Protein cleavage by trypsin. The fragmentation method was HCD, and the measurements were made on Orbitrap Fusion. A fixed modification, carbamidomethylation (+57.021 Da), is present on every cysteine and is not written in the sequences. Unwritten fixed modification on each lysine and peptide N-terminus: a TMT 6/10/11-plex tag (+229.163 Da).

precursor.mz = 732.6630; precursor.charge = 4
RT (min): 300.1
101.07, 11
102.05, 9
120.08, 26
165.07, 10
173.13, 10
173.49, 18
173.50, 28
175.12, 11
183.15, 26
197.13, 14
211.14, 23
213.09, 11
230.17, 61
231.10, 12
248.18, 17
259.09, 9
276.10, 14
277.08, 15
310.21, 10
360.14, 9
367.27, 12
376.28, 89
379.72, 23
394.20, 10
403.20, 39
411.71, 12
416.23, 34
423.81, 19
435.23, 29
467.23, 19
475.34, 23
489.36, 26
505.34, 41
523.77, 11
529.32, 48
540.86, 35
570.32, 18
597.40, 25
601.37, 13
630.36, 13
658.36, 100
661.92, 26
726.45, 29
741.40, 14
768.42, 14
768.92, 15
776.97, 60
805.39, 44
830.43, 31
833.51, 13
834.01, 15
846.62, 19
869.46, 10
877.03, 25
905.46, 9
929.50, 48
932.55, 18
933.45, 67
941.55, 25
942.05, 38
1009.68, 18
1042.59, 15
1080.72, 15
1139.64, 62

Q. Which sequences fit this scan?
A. ADLEM(ox)QIESLTEELAYLKK
Chance of being right: 99%

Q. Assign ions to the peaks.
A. 658.36: b4, 376.28: y1, 933.45: b6, 230.17: tag ion, 776.97: y9^2, 529.32: b3, 805.39: b5, 505.34: y4^2, 942.05: y12^2 M+1, 540.86: y5^2, 416.23: b2, 726.45: y8^2, 661.92: y7^2, 597.40: y6^2, 941.55: y12^2, 877.03: y11^2, 423.81: y3^2, 846.62: y3, 932.55: y12-H2O^2, 1009.68: y4, 277.08: EM(ox) internal, 834.01: y10^2 M+1, 1080.72: y5, 276.10: M(ox)Q internal, 741.40: b5-CH4SO, 833.51: y10^2, 630.36: a4, 367.27: y2^2, 231.10: TE internal, 213.09: TE-H2O internal, 101.07: Imm-Q, 869.46: b6-CH4SO, 360.14: TEE internal, 259.09: EE internal, 905.46: a6, 102.05: Imm-E

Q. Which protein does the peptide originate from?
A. Keratin, type I cytoskeletal 10 (KRT10, P13645, Homo sapiens), residues 267 to 285.

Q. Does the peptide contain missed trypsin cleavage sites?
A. The chain stayed uncut after K18, which makes 1.